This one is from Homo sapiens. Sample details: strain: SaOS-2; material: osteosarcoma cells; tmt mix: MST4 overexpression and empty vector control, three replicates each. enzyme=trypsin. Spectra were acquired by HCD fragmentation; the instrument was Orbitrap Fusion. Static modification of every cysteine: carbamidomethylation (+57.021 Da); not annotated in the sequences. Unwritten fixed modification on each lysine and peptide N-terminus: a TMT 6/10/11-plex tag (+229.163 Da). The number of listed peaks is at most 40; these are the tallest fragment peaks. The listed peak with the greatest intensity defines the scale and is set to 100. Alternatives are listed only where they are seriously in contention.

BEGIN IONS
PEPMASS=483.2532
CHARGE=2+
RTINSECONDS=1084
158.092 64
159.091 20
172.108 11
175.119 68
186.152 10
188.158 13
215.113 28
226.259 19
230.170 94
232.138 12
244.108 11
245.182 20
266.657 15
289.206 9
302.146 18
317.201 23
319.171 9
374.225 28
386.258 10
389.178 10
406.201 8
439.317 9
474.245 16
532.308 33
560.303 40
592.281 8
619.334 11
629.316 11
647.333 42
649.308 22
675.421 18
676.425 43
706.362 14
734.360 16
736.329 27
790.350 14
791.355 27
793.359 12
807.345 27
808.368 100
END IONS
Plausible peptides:
1. SGWSSGR: secure, 99%
Formula: C38[13C]4H65N12[15N]O13
Calculated monoisotopic mass: 964.4929 Da
Matched intensity: 61%
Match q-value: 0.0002
Species: Homo sapiens
Neutral mass: 964.492 Da
Peak assignments: 158.092 -> y1-17; 159.091 -> immonium W; 175.119 -> y1; 215.113 -> y2-17; 230.170 -> cleaved tag; 232.138 -> y2; 244.108 -> internal GW; 289.206 -> a1; 302.146 -> y3-17; 317.201 -> b1; 319.171 -> y3; 374.225 -> b2; 389.178 -> y4-17; 406.201 -> y4; 474.245 -> parent-18(2+); 532.308 -> a3; 560.303 -> b3; 592.281 -> y5; 619.334 -> a4; 629.316 -> b4-18; 647.333 -> b4; 649.308 -> y6; 734.360 -> b5